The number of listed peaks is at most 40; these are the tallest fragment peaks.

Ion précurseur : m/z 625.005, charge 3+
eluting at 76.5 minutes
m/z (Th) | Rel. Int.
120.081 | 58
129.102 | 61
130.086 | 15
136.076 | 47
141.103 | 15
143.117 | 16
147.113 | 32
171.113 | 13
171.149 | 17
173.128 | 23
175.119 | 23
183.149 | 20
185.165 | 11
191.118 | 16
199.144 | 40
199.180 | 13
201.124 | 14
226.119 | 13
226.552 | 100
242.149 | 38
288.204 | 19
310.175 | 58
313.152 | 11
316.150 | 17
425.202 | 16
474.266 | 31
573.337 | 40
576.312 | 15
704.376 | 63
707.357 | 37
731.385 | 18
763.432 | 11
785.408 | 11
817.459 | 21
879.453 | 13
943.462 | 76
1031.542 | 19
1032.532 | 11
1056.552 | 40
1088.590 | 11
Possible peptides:
1. AFLRQDPDIIMVGEIR 99%
Matched intensity: 37%; Backbone bonds with an ion: 8 of 15; Source protein: Type II secretory pathway, ATPase PulE/Tfp pilus assembly pathway, ATPase PilB (Ferpe_0377, H9UAH4); Species: Fervidobacterium pennivorans; Observed mass: 1871.993 Da; Residues whose order the peaks leave open: A1-D6, P7-D8, G13-E14
Explained peaks: y1 175.119, y2 288.204, y4 474.266, y5 573.337, y6 704.376, y7 817.459, b6 731.385, b8 943.462, b9 1056.552, b10-H2O 2+ 576.312, a2 191.118, F immonium 120.081

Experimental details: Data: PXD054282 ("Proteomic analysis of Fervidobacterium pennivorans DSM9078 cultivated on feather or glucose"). Species of origin: Fervidobacterium pennivorans DSM 9078. Protease: trypsin. Acquired on Orbitrap Exploris 480.